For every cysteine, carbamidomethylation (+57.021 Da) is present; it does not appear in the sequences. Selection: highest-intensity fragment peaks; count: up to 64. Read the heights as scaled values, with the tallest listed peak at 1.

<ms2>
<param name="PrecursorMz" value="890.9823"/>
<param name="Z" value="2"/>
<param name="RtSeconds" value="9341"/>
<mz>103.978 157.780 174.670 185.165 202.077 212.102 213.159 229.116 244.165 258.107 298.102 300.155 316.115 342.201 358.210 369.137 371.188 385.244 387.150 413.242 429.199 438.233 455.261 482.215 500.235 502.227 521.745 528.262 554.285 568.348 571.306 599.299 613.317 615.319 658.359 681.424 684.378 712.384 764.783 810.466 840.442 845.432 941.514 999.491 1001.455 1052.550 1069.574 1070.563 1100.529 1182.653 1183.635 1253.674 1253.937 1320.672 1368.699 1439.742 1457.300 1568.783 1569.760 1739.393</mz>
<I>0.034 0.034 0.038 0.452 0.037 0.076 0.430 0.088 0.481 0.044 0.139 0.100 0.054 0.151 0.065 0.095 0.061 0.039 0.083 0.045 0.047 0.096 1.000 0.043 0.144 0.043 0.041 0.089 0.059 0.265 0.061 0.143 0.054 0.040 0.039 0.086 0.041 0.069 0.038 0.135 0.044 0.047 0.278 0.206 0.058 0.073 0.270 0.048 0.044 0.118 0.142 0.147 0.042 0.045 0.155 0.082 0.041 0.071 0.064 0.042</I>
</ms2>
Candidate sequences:
- LVEADALQMEIIPNPK (99%)
Precursor mass error: +3.4 ppm
Precursor neutral mass: 1779.950 Da
Order taken from the database: L1-V2, P15-K16
Peaks accounted for: 244.17 y2 | 358.21 y3 | 455.26 y4 | 568.35 y5 | 681.42 y6 | 810.47 y7 | 941.51 y8 | 1069.57 y9 | 1182.65 y10 | 1253.67 y11 | 1368.70 y12 | 1439.74 y13 | 1568.78 y14 | 213.16 b2 | 342.20 b3 | 413.24 b4 | 528.26 b5 | 599.30 b6 | 712.38 b7 | 840.44 b8 | 1100.53 b10 | 438.23 y4-NH3 | 1052.55 y9-NH3 | 185.17 a2 | 385.24 a4 | 571.31 a6 | 212.10 int(PN) | 229.12 int(VE) | 258.11 int(ADA) | 298.10 int(EAD-H2O) | 300.16 int(VEA) | 316.12 int(EAD) | 371.19 int(ADAL) | 387.15 int(EADA)

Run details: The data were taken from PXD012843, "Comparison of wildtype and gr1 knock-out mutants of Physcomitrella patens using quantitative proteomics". The sample originates from Physcomitrium patens. Conditions of this sample: material: protonema; treatment: low light; mixed genotypes: wild type background (plastid roGFP2 sensor line) and gr1 knockout. Enzymatic digestion was performed using trypsin. The measurements used Q Exactive as the mass spectrometer and HCD for fragmentation.